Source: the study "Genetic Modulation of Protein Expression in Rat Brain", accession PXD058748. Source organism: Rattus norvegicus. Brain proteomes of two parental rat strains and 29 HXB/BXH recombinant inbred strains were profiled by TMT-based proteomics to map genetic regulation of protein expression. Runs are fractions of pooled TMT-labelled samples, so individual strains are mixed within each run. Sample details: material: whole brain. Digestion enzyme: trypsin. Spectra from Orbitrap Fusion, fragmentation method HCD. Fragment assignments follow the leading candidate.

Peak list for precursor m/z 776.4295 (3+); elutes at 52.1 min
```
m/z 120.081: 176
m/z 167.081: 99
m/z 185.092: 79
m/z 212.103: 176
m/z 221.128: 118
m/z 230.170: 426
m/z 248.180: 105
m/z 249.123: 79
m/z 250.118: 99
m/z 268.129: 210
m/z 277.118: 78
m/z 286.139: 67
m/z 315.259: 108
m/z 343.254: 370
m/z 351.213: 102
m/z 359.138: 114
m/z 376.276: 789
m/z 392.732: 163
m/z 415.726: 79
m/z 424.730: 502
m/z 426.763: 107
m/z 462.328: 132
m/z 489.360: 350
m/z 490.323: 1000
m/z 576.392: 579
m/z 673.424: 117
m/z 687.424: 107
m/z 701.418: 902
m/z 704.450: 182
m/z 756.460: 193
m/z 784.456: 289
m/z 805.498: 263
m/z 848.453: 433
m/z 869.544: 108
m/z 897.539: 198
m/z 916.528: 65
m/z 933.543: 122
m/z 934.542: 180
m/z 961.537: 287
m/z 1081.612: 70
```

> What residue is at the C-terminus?
K = lysine.

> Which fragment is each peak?
376.276 y1+ +K[+229.1629]; 489.360 y2+ +I; 576.392 y3+ +S; 704.450 y4+ +Q; 805.498 y5+ +T; 934.542 y6+ +E; 1081.612 y7+ +F; 343.254 b1+ +[+229.1629]-L; 490.323 b2+ +F; 701.418 b4+ +PN; 848.453 b5+ +M[+15.9949]; 961.537 b6+ +L; 687.424 y4-NH3+; 916.528 y6-H2O+; 784.456 b5-CH4SO+; 897.539 b6-CH4SO+; 315.259 a1+; 462.328 a2+; 673.424 a4+; 933.543 a6+; 167.081 int PS-H2O; 185.092 int PS; 212.103 int PN; 221.128 int TF-CO; 249.123 int TF; 268.129 int PST-H2O; 277.118 int FE; 286.139 int PST; 359.138 int PNM[+15.9949]; 120.081 immonium F; 230.170 tag ion

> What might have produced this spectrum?
[+229.1629]-LFPNM[+15.9949]LPSTFETQSIK[+229.1629]
Match confidence: very strong, 99%

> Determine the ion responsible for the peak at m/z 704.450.
The signal at m/z 704.450 corresponds to y4+, namely the last 4 residues (QSIK), charge 1+.

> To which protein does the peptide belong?
Mitochondrial proton/calcium exchanger protein (Letm1, Q5XIN6), residues 230 to 245.

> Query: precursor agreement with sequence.
The m/z should be 776.4289 in theory, so the error is +0.8 ppm.

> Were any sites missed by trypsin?
Count: 0.